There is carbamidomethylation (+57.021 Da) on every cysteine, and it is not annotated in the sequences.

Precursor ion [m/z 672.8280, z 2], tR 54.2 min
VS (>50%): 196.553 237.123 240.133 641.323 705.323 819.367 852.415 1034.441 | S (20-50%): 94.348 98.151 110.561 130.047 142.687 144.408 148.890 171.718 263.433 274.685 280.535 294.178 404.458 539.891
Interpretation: EPISVNPAQM[+15.9949]DK
Est. probability: 60%
Competing matches: none in contention
Peaks accounted for:
  641.32 y6-CH4SO
  705.32 y6
  819.37 y7

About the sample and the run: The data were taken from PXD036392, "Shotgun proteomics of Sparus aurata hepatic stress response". The origin of the sample is Sparus aurata. The sample: material: liver; trial: overcrowding; time: 54 days. The peptides result from digestion with trypsin. Run on Q Exactive.